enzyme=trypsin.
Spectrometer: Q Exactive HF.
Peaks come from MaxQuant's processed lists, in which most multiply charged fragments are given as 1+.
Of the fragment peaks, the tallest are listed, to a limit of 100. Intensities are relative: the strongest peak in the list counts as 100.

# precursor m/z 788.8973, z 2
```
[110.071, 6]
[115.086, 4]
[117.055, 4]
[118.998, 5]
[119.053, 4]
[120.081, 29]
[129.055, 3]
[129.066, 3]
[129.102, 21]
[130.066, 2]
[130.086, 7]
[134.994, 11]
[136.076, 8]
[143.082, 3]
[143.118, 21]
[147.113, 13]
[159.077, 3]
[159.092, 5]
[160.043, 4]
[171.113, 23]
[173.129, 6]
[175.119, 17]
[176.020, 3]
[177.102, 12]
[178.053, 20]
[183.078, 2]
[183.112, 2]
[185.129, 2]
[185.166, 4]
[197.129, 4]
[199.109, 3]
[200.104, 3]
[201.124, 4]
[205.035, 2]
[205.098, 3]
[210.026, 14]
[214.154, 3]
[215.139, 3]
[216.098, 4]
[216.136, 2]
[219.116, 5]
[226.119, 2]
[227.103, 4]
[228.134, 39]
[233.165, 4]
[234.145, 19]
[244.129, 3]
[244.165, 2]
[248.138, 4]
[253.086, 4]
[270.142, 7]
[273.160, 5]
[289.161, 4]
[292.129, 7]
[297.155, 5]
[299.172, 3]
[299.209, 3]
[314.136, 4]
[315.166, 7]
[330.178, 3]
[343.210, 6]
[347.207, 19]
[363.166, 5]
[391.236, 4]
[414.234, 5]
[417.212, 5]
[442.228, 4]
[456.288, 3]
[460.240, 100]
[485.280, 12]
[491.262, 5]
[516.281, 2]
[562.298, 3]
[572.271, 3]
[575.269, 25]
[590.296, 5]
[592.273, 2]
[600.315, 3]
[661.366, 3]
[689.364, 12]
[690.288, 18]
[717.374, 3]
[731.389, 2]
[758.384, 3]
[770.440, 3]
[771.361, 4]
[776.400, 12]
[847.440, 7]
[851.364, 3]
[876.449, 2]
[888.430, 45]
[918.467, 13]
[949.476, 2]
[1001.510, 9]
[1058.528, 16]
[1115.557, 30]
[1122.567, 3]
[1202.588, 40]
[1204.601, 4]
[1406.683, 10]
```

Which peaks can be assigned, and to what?
460.240: y4, 888.430: y8, 1202.588: y12, 228.134: b3, 1115.557: y11, 120.081: immonium F, 575.269: y5, 171.113: b2, 143.118: a2, 129.102: y1-H2O, 234.145: y2, 690.288: y6, 1058.528: y10, 147.113: y1, 689.364: b8, 177.102: int(GF-CO), 1406.683: y14, 1001.510: y9, 315.166: int(SGGL), 292.129: int(GFS), 130.086: y1-NH3, 363.166: int(AGFS), 442.228: y4-H2O, 227.103: int(PE), 314.136: int(PES), 129.066: int(AG), 661.366: a8, 199.109: int(PE-CO), 205.098: int(GF), 216.136: y2-H2O

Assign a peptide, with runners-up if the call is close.
VAGFSGGLVVDDPESK [confident, 99%]

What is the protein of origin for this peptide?
18S rRNA (guanine(1575)-N(7))-methyltransferase (BUD23, P25627, Saccharomyces cerevisiae), residues 175 to 190.

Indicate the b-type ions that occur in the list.
b2, b3 and b8.